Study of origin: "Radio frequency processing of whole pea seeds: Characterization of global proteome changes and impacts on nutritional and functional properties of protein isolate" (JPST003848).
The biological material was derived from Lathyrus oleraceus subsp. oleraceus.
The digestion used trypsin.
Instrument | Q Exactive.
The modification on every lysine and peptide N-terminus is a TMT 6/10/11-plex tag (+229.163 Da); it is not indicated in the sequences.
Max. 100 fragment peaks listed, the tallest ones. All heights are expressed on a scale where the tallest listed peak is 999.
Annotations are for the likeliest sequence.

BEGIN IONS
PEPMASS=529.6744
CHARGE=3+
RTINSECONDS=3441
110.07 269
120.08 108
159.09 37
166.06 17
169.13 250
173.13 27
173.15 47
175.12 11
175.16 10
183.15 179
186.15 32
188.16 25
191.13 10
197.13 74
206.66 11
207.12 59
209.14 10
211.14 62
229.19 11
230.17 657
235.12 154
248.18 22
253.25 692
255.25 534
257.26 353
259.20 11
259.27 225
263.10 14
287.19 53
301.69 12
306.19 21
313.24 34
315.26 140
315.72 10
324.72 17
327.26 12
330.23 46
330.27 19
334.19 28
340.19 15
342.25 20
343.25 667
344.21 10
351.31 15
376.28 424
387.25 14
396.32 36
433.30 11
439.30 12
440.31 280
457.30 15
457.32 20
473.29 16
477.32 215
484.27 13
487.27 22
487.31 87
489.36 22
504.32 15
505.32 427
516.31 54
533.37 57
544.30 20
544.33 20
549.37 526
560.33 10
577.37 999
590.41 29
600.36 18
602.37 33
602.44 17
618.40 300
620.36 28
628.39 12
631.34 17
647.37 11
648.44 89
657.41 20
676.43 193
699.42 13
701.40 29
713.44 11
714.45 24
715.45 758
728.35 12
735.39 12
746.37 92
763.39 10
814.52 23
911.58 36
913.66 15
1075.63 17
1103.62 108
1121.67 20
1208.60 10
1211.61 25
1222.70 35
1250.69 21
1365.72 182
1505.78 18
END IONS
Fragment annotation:
376.28: y1+ +K
505.32: y2+ +E
618.40: y3+ +L
715.45: y4+ +P
814.52: y5+ +V
911.58: y6+ +P
343.25: b1+ +L
440.31: b2+ +P
577.37: b3+ +H
676.43: b4+ +V
387.25: b5++ +P
487.31: y2-H2O+
315.26: a1+
549.37: a3+
648.44: a4+
169.13: VP-CO internal
183.15: PL-CO internal
197.13: VP internal
207.12: PH-CO internal
211.14: PL internal
235.12: PH internal
334.19: PHV internal
340.19: PLE internal
110.07: immonium H
230.17: whole tag
Plausible peptides:
- LPHVPVPLEK - 99%
Elemental formula: C70[13C]8H129N15[15N]2O17
Calculated mass: 1585.9961 Da
Mass error: +3.3 ppm
Intensity explained: 63%
Bonds covered: 9 of 9
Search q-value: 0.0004
Observed mass: 1586.001 Da
Residues the ladder does not order: none